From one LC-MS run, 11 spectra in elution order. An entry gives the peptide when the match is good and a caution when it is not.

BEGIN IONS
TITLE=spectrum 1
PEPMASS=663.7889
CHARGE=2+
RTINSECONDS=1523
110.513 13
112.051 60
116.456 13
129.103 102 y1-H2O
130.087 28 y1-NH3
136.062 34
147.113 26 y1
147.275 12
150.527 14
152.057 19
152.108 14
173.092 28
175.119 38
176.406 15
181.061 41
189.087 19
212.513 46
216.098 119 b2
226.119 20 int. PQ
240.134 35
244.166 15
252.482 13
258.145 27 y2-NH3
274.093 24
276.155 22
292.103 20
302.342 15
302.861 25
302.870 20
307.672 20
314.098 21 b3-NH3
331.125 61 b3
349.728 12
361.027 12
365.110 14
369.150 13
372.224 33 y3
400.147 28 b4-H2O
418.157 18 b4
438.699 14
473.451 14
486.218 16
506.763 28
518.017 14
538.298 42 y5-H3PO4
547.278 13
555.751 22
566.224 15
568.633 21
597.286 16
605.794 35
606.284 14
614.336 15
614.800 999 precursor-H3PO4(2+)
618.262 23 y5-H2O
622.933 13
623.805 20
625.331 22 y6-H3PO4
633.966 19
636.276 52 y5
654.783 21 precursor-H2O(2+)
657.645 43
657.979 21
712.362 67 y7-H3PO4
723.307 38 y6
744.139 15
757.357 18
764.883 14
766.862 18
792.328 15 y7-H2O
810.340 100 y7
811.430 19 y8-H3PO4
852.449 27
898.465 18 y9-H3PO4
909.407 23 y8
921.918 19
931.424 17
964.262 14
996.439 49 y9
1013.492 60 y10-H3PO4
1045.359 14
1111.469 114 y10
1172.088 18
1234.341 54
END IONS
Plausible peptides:
1) SQDSVSSPS(+79.97)PQK (90%)
Modifications: phosphorylation on S9 | Calculated mass: 1325.5500 Da | Mass error: +9.9 ppm | Cleavages seen: 8 of 11 | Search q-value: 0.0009 | Protein match: Ubiquitin carboxyl-terminal hydrolase 31 (USP31, Q70CQ4) | Position in protein: 1103-1114

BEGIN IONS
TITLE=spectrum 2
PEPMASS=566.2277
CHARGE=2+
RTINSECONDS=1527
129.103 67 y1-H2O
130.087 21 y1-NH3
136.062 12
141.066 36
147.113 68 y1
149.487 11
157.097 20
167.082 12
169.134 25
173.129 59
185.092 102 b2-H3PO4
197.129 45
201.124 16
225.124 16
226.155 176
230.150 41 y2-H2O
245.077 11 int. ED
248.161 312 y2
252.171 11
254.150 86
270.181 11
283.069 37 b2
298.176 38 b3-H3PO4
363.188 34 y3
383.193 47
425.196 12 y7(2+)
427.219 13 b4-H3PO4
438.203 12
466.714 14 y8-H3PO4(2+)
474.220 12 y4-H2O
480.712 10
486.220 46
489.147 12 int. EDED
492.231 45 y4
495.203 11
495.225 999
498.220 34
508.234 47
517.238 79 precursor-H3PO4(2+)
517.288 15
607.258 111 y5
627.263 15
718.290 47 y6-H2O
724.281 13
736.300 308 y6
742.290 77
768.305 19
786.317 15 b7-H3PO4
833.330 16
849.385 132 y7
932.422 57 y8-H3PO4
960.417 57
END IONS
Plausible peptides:
1) TT(+79.97)IEDEDTK (90%)
2) T(+79.97)TIEDEDTK (5%)
Modifications: phosphorylation on T2 | Calculated mass: 1130.4380 Da | Mass error: +2.5 ppm | Cleavages seen: 7 of 8 | Protein match: Calcium/calmodulin-dependent protein kinase type II subunit alpha (CAMK2A, Q9UQM7) | Position in protein: 336-344

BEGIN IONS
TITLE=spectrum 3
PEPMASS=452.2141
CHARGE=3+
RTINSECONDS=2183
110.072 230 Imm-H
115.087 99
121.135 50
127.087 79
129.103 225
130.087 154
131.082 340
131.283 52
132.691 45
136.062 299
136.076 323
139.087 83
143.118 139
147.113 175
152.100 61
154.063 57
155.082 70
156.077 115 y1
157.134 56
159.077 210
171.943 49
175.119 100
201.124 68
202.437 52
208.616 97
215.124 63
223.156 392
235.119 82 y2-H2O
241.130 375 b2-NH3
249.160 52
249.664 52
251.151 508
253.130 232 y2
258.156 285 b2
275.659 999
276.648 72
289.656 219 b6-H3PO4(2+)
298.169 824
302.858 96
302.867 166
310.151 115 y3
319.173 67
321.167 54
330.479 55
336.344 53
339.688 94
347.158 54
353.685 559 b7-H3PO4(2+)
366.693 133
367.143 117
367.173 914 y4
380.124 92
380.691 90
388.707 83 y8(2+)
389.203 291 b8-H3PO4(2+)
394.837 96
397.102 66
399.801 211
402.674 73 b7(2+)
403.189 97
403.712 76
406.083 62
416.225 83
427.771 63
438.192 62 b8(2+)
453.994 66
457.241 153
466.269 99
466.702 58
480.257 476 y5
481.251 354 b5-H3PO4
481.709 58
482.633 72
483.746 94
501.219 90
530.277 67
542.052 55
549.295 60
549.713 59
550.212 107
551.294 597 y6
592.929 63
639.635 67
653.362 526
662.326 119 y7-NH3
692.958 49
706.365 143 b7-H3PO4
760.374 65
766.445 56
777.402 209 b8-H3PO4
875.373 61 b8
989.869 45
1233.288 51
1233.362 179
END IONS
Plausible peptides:
1) TRPGS(+79.97)PQALGGPH (99%)
Modifications: phosphorylation on S5 | Calculated mass: 1353.6191 Da | Mass error: +1.0 ppm | Cleavages seen: 8 of 12 | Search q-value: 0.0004 | Protein match: Caskin-1 (CASKIN1, Q8WXD9) | Position in protein: 783-795

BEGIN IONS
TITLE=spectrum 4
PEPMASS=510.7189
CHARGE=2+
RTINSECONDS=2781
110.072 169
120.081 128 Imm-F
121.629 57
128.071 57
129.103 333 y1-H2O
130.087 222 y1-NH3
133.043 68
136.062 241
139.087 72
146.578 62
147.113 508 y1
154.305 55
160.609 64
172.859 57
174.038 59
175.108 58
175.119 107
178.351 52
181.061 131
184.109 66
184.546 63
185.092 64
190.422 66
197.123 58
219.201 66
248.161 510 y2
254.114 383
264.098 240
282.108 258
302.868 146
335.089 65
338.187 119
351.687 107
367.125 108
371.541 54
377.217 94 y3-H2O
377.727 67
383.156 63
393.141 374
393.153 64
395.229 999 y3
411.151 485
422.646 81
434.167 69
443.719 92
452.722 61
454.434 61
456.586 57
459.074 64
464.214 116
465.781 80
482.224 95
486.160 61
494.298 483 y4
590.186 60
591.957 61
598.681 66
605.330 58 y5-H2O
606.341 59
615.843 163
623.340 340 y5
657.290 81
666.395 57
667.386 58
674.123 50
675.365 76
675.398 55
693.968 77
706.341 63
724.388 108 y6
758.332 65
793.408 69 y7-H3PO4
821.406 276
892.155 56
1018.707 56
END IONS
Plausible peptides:
1) ES(+79.97)TEVFTK (98%)
Modifications: phosphorylation on S2 | Calculated mass: 1019.4213 Da | Mass error: +1.9 ppm | Cleavages seen: 6 of 7 | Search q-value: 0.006 | Protein match: Alpha-S2-casein (CSN1S2, P02663) | Position in protein: 157-164

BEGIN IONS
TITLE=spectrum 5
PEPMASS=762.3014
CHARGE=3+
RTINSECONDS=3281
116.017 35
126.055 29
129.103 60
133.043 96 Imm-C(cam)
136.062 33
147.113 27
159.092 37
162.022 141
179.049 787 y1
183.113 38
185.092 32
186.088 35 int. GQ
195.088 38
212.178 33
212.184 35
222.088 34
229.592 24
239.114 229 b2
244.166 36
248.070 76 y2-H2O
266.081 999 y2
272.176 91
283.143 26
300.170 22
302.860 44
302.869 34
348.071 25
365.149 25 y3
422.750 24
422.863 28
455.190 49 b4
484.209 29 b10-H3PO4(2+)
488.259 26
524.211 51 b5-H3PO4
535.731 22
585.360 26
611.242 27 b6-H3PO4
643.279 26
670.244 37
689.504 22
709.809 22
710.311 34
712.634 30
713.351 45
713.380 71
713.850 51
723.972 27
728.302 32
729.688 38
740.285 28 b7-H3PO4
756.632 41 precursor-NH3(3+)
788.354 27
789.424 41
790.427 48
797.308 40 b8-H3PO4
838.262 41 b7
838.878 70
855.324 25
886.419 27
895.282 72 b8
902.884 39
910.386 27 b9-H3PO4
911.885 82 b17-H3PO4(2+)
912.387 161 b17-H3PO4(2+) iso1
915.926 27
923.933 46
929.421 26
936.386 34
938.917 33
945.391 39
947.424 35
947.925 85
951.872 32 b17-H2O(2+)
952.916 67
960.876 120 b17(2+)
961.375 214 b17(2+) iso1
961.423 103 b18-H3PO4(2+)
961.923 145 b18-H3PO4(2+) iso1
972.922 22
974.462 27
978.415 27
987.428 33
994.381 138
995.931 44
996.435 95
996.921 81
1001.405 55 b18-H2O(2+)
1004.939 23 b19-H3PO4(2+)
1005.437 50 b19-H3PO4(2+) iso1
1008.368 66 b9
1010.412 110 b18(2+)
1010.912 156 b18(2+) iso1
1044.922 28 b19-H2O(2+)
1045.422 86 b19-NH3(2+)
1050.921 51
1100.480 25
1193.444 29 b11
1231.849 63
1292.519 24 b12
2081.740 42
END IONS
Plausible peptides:
1) THSES(+79.97)SEGLGQVNHTM(+15.99)EVSC(+57.02) (70%)
2) THSESS(+79.97)EGLGQVNHTM(+15.99)EVSC(+57.02) (25%)
Protein match: Protein NDRG4 (NDRG4, Q9ULP0) | Position in protein: 333-352

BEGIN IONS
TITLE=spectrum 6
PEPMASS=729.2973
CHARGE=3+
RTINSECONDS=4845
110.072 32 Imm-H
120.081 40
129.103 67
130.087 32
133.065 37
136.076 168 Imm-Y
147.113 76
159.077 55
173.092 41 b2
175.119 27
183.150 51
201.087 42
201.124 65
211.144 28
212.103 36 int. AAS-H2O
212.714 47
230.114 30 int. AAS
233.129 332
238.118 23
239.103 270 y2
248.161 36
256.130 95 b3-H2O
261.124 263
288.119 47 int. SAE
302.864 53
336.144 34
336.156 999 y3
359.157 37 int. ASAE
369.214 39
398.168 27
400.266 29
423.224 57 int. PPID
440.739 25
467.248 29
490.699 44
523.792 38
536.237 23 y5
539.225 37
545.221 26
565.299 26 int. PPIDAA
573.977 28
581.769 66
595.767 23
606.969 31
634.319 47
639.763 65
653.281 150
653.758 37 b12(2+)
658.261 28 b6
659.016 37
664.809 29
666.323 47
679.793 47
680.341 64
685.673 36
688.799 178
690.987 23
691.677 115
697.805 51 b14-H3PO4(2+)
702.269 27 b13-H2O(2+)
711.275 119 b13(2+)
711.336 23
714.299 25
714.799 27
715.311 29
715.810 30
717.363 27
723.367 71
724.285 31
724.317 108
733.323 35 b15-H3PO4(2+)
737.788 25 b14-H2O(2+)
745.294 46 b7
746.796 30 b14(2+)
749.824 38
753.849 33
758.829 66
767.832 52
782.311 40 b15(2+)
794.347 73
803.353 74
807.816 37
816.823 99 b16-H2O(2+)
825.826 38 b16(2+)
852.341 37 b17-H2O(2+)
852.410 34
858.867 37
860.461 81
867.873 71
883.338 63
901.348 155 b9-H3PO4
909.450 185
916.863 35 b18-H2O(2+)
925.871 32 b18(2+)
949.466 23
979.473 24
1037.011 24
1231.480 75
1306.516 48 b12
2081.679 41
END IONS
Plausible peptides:
1) TATC(+57.02)HSSSS(+79.97)PPIDAASAEPYG (80%)
2) TATC(+57.02)HSSS(+79.97)SPPIDAASAEPYG (15%)
Protein match: Microtubule-associated protein 1B (MAP1B, P46821) | Position in protein: 1811-1831

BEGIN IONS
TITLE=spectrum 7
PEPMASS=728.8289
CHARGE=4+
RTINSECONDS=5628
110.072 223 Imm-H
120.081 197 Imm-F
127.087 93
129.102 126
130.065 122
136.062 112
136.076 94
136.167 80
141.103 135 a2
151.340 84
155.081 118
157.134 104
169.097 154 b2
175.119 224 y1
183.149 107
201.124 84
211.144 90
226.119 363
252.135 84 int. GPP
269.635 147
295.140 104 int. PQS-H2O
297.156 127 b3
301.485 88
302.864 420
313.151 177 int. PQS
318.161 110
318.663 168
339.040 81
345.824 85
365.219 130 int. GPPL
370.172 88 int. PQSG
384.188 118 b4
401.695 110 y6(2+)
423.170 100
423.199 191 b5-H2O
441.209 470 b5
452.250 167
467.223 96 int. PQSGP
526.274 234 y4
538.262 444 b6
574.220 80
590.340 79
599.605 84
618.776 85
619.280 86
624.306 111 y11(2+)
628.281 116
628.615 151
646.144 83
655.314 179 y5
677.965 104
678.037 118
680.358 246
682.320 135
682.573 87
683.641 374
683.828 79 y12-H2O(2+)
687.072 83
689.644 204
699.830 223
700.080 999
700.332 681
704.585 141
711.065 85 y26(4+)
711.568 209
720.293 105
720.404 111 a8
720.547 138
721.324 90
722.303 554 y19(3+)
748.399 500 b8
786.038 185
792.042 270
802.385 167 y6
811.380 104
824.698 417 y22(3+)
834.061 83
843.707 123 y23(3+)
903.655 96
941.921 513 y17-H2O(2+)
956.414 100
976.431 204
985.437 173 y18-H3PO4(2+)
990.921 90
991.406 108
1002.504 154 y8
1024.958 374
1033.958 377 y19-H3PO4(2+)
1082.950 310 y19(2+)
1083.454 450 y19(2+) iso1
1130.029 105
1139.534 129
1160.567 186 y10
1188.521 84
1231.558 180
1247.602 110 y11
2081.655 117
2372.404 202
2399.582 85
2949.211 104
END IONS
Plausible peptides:
1) APQSGPPLPS(+79.97)SGN(+0.98)EQHSSASIFEHVDR (70%)
2) APQSGPPLPS(+79.97)SGNEQ(+0.98)HSSASIFEHVDR (20%)
Protein match: UPF0606 protein KIAA1549 (KIAA1549, Q9HCM3) | Position in protein: 1445-1471

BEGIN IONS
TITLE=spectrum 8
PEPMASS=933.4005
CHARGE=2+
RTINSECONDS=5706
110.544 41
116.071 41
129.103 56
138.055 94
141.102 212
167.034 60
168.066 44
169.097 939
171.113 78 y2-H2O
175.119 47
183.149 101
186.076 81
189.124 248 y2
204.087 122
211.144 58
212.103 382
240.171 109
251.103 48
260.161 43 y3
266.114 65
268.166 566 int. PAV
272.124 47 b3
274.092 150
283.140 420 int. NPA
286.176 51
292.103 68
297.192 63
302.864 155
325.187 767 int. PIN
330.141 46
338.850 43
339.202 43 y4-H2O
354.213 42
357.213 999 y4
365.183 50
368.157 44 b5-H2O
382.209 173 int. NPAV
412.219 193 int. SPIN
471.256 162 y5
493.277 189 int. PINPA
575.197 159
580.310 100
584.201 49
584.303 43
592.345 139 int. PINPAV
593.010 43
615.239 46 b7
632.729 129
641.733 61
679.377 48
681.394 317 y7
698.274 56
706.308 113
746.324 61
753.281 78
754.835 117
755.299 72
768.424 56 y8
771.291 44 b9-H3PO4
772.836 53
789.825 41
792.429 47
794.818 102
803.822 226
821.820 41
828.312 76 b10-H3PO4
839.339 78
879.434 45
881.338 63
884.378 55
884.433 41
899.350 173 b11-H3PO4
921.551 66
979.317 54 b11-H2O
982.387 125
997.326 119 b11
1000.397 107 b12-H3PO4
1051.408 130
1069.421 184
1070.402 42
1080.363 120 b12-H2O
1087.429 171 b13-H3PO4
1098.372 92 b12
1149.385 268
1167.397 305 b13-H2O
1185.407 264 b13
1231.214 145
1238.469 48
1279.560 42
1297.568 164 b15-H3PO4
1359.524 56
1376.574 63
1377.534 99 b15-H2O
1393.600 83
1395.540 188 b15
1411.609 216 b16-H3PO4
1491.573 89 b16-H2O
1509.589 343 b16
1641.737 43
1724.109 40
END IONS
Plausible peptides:
1) EAAGGNDS(+79.97)SGATSPINPAVA (55%)
2) EAAGGNDSS(+79.97)GATSPINPAVA (40%)
Protein match: Neural cell adhesion molecule L1 (L1CAM, P32004) | Position in protein: 1236-1255

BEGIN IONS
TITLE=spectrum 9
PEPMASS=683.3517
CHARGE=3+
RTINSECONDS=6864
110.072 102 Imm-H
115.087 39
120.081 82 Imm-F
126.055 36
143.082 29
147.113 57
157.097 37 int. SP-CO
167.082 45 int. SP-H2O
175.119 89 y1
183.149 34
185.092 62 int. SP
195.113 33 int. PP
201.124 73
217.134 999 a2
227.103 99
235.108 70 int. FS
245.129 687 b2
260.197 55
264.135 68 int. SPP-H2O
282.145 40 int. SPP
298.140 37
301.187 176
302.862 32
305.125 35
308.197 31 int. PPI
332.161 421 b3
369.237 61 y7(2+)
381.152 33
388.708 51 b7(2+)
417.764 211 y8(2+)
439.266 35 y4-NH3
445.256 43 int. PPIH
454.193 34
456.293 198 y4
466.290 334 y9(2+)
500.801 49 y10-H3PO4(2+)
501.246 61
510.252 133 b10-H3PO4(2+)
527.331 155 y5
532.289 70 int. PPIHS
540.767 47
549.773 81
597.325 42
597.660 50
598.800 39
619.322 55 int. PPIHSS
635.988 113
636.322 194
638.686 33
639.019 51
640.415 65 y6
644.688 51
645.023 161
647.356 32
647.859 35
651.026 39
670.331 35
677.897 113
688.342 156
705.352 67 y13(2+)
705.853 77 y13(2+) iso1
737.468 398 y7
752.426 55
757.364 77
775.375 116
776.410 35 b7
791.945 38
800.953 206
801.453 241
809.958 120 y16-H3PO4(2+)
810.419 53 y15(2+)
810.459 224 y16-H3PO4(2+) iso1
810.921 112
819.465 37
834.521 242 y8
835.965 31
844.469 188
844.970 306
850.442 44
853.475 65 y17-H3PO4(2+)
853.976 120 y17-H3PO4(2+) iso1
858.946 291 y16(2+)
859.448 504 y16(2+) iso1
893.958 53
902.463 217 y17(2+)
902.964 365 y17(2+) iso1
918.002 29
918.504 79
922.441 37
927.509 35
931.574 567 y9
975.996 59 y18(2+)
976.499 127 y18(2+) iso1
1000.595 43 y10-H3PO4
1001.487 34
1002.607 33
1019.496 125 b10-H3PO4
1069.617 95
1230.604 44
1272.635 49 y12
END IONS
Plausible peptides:
1) PFSPPIHSSS(+79.97)PPPIAPLAR (80%)
2) PFSPPIHS(+79.97)SSPPPIAPLAR (15%)
3) PFSPPIHSS(+79.97)SPPPIAPLAR (5%)
Protein match: SH3-containing GRB2-like protein 3-interacting protein 1 (SGIP1, Q9BQI5) | Position in protein: 484-502

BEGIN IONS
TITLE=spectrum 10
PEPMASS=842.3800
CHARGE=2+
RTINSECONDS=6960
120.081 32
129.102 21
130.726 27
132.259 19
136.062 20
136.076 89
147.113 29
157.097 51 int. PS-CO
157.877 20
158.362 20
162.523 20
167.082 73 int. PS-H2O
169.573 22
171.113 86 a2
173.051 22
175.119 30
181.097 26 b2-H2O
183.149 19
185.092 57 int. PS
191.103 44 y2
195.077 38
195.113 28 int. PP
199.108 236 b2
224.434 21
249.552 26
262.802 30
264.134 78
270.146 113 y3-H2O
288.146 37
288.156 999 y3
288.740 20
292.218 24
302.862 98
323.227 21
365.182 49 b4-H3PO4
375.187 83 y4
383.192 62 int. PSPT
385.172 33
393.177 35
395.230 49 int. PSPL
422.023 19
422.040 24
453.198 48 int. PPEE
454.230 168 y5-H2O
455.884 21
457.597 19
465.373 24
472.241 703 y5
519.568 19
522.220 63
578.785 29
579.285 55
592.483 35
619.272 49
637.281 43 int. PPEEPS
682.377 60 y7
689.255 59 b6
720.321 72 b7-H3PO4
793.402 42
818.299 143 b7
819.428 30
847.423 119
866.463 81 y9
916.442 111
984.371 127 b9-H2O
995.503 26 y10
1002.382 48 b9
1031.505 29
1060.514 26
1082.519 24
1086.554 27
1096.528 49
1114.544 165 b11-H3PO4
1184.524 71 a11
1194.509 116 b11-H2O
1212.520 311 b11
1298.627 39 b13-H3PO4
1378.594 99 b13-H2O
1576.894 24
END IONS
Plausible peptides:
1) TPS(+79.97)PPEEPSPLPSPTA (90%)
2) T(+79.97)PSPPEEPSPLPSPTA (10%)
Modifications: phosphorylation on S3 | Calculated mass: 1682.7440 Da | Mass error: +0.8 ppm | Cleavages seen: 8 of 15 | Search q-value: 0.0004 | Protein match: Amphiphysin (AMPH, P49418) | Position in protein: 260-275

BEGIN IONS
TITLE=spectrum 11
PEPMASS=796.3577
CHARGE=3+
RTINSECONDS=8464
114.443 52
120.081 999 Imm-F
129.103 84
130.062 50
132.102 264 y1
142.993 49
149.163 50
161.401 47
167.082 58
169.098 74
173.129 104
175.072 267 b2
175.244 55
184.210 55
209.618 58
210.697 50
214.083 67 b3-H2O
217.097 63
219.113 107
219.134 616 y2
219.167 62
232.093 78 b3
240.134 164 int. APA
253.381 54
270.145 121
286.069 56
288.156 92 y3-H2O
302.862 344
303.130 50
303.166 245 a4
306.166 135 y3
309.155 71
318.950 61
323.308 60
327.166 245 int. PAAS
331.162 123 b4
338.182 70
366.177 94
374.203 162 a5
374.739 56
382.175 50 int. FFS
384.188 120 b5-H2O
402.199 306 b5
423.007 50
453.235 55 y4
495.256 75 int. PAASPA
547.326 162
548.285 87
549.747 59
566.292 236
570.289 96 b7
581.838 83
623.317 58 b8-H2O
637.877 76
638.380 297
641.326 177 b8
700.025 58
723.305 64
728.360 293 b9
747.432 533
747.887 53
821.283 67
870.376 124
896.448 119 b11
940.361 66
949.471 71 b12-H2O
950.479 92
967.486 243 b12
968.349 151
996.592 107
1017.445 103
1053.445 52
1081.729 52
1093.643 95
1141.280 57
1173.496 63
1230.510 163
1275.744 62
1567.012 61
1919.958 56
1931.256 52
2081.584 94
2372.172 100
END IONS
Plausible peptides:
1) SSGVAPAASPAAPS(+79.97)PGSSGGGGFFSSL (55%)
2) SSGVAPAASPAAPSPGSS(+79.97)GGGGFFSSL (20%)
3) SSGVAPAASPAAPSPGS(+79.97)SGGGGFFSSL (20%)
Protein match: Synapsin-1 (SYN1, P17600) | Position in protein: 54-80

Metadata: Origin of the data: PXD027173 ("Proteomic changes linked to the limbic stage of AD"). Taxonomy: Homo sapiens. The digesting enzyme was trypsin. The instrument in this experiment was Q Exactive HF; ions were fragmented by HCD.